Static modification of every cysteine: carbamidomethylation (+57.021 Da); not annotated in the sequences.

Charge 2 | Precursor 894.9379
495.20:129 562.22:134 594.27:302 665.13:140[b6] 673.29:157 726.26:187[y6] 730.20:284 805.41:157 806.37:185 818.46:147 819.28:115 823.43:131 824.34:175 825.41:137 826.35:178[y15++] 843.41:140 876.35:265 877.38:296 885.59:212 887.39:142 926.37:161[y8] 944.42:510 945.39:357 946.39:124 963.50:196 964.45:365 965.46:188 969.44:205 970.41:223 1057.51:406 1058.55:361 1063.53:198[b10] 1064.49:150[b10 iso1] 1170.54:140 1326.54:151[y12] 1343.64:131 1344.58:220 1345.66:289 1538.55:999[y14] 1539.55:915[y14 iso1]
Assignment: HLPDSDVVSIYDAAMR (very likely, 90%)
Modifications: none | Elemental formula: C77H121N21O26S | Calculated mass: 1787.8512 Da | Intensity explained: 31% | Bond coverage: 6 of 15 | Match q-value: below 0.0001 | From protein: Aconitate hydratase A (acnA, P25516) | Organism: Escherichia coli | Residues whose order the peaks leave open: P3-D4, S5-D6, S9-I10, Y11-R16

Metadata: The sample was taken from Escherichia coli. Experimental condition: material: cells. The protease used was trypsin. The measurements used LTQ Orbitrap Elite as the mass spectrometer and CID for fragmentation. Fragment masses are of low resolution, good to about 0.5 m/z.